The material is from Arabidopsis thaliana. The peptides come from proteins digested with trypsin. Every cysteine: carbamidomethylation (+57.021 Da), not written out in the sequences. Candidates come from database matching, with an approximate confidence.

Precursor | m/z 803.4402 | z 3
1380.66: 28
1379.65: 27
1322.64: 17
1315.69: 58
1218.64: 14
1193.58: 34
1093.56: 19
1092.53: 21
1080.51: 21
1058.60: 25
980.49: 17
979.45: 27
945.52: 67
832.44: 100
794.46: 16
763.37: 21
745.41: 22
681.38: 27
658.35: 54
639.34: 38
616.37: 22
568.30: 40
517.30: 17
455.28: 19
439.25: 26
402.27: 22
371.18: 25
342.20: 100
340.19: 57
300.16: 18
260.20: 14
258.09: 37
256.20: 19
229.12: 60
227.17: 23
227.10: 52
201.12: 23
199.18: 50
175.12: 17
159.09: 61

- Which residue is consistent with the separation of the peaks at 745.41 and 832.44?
  The spacing of 87.03 matches serine (S), whose residue mass is 87.03.

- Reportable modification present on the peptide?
  None to report.

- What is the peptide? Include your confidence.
  IDLLPEIVEAPCILSEVDAALK
How sure: 0.99
Could also be: none

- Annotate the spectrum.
  199.18 (internal LL-CO), 201.12 (a(2)+), 227.10 (internal PE), 227.17 (internal LL), 229.12 (b(2)+), 258.09 (internal PC), 260.20 (y(2)+), 300.16 (internal VEA), 340.19 (internal LPE), 342.20 (b(3)+), 371.18 (internal PCI), 402.27 (y(4)+), 439.25 (internal DLLP), 455.28 (b(4)+), 517.30 (y(5)+), 568.30 (internal PEIVE), 616.37 (y(6)+), 639.34 (internal PEIVEA), 658.35 (y(12)++), 681.38 (b(6)+), 745.41 (y(7)+), 794.46 (b(7)+), 832.44 (y(8)+), 945.52 (y(9)+), 1058.60 (y(10)+), 1218.64 (y(11)+), 1315.69 (y(12)+)

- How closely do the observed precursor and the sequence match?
  The m/z calculates to 803.4379, so the error is +2.8 ppm.

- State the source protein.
  Transcription regulator (NOT1, F4HVV6), residues 2201 to 2222; it is shared, with other genes numbering 5.